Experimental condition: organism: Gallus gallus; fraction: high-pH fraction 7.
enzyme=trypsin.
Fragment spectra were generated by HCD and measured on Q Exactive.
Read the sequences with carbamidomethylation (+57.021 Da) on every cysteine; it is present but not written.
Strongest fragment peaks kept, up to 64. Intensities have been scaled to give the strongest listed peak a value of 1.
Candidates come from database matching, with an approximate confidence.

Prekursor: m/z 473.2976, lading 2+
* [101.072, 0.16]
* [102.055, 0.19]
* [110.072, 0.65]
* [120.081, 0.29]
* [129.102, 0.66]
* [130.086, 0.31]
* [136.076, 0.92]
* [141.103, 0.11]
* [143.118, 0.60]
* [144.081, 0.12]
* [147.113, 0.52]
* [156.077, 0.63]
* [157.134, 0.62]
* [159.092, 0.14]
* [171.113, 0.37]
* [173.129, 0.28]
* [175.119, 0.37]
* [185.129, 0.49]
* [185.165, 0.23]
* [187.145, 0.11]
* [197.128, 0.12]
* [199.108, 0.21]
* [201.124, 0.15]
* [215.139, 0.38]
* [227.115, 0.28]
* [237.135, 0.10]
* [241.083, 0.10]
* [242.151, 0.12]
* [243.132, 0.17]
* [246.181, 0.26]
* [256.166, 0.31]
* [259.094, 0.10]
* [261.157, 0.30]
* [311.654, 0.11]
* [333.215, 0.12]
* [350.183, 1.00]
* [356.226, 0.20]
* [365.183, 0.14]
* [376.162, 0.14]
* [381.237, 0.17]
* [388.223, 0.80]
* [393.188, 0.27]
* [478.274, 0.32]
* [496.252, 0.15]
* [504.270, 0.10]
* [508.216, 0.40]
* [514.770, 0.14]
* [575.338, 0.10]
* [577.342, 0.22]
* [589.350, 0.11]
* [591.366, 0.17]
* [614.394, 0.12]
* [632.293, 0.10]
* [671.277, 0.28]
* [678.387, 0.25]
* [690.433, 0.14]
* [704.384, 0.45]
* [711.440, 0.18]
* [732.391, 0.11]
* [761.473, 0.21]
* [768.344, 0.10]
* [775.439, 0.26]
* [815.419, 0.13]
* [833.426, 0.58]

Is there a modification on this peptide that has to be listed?
No reportable modification.

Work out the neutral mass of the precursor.
944.581 Da. Working: subtract the proton mass 1.00728 from the m/z, then multiply by 2.

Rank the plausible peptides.
ALAVIKPPH (confident, 99%)

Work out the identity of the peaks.
110.072 is immonium H, 156.077 is y(1), 157.134 is a(2), 185.129 is b(2), 256.166 is b(3), 350.183 is y(3), 381.237 is y(7)^2, 478.274 is y(4), 591.366 is y(5), 690.433 is y(6), 761.473 is y(7)

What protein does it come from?
Eukaryotic translation initiation factor 3 subunit A (EIF3A, A0A8V0XE72, Gallus gallus), residues 533 to 541.

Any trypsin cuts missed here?
None were missed.

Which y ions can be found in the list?
y1, y3, y4, y5, y6 and y7.